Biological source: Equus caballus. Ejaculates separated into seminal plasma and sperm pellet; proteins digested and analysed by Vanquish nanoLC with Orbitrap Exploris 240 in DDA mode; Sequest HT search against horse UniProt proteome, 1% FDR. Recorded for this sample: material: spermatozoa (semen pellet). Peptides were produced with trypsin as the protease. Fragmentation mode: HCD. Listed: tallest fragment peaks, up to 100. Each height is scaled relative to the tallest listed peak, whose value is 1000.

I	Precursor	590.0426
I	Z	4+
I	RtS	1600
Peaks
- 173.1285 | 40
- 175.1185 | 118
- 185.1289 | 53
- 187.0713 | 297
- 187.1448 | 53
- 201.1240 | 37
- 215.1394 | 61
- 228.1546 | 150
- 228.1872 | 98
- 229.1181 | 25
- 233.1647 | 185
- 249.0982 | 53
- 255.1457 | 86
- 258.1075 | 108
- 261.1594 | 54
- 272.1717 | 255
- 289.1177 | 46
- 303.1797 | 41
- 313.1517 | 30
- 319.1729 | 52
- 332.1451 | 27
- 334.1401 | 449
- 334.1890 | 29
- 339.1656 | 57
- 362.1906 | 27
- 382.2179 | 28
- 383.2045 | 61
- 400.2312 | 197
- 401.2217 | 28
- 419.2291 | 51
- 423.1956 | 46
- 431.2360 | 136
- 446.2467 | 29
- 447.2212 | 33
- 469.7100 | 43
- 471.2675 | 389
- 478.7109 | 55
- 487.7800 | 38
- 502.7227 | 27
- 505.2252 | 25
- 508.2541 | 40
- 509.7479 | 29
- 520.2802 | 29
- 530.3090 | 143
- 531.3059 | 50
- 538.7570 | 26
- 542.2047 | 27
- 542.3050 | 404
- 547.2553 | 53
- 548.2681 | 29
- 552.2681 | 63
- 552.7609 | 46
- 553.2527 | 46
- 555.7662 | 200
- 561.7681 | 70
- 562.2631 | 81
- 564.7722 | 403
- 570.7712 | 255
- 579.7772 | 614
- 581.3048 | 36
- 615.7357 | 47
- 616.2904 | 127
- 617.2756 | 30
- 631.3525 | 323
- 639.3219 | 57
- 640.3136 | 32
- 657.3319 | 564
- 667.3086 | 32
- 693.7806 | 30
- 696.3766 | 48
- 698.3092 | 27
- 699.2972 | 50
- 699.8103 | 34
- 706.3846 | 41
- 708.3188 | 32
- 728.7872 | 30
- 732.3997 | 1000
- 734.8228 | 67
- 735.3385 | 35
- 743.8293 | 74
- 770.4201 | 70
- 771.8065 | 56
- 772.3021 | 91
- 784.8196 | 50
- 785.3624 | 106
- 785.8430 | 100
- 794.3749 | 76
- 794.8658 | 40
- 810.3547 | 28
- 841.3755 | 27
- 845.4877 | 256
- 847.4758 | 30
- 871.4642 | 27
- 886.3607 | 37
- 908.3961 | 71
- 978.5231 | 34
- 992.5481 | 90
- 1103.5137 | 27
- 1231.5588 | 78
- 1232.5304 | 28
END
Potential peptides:
#1 DAALHAAC[+57.0215]H[+57.0215]VQPSATLDAAQPR, 90%
Modified residues: carbamidomethylation on C8 and carbamidomethylation on H9
Formula: C98H157N33O33S
Monoisotopic mass: 2356.1342 Da
Intensity explained: 33%
Source protein: Superoxide dismutase [Cu-Zn] (SOD3, A0A9L0SUY6)
Residues: 112-133
Interpreted peaks: y1 175.1185, b2 187.0713, y2-NH3 255.1457, b3 258.1075, y2 272.1717, QPS internal 313.1517, y3-H2O 382.2179, y3-NH3 383.2045, y3 400.2312, y4 471.2675, b9²⁺ 502.7227, b5 508.2541, y5 542.3050, b11²⁺ 616.2904, y6-H2O 639.3219, y6-NH3 640.3136, y6 657.3319, b13-NH3²⁺ 699.8103, b13²⁺ 708.3188, b14-NH3²⁺ 735.3385, y7 770.4201, b15-H2O²⁺ 785.3624, b15-NH3²⁺ 785.8430, b15²⁺ 794.3749, b8 810.3547, y8 871.4642, b10 1103.5137, b11 1231.5588